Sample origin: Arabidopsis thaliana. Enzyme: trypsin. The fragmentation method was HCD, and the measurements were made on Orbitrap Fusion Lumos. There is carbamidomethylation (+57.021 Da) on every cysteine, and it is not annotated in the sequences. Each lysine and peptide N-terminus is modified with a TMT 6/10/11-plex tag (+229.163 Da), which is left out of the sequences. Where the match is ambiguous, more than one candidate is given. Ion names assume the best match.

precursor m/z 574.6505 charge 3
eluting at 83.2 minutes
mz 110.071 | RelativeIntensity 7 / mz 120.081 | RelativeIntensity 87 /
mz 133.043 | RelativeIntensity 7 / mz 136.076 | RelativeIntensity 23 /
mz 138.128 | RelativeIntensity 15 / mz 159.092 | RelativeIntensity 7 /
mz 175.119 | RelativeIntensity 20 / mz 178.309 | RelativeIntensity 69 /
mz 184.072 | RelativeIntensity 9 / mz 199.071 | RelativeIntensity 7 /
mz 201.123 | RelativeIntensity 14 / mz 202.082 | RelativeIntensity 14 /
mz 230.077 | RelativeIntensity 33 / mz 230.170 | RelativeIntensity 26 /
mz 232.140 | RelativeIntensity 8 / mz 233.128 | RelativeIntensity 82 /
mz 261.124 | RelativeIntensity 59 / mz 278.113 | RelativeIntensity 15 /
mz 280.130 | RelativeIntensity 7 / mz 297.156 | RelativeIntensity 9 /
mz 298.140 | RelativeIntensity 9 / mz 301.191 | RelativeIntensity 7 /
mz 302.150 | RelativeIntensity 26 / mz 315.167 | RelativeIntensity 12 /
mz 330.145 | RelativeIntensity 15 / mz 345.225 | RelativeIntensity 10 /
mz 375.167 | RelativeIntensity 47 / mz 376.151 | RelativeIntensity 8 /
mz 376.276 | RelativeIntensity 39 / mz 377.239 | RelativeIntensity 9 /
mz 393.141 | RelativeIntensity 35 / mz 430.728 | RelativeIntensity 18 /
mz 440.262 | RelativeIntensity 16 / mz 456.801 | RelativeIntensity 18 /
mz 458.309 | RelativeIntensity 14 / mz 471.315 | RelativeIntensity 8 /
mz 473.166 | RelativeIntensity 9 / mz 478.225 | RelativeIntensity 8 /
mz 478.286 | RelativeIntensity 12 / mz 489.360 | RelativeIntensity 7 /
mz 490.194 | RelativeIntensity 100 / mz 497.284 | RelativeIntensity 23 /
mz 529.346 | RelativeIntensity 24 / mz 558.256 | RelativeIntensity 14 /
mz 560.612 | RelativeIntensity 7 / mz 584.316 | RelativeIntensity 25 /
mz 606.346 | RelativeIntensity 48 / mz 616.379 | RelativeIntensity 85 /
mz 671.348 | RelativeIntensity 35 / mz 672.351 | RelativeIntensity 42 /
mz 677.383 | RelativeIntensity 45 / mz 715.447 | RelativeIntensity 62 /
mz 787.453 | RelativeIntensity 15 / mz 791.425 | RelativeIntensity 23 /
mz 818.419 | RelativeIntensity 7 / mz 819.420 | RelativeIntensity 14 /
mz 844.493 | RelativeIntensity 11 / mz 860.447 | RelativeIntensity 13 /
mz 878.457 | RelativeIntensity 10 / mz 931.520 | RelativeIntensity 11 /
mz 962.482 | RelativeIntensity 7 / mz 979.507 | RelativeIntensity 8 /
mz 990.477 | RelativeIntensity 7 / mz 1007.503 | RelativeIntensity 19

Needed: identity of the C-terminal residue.
The residue is arginine (R).

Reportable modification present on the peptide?
No, none.

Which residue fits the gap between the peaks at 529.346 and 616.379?
Peak-to-peak difference 87.033; matches serine (S), residue mass 87.032.

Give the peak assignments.
immonium F 120.081, y1 175.119, intact tag 230.170, y2 232.140, y3 345.225, b1 377.239, y4 458.309, b2 478.286, y5 529.346, b3 606.346, y6 616.379, b4 677.383, y7 715.447, b5 791.425, y8 844.493, b6-H2O 860.447, b6 878.457, y9 931.520, a7 979.507, b7-NH3 990.477, b7 1007.503

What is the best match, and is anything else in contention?
FTQANSEVSALLGR (near certain, 99%)

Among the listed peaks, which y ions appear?
y1, y2, y3, y4, y5, y6, y7, y8 and y9.

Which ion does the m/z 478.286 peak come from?
The peak at m/z 478.286 is b2: the first 2 residues (FT), charge 1+.

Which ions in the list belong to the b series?
b1, b2, b3, b4, b5, b6 and b7.

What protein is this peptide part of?
ATP synthase subunit beta-1, mitochondrial (At5g08670, P83483), residues 338 to 351; number of other genes with the same peptide: 4.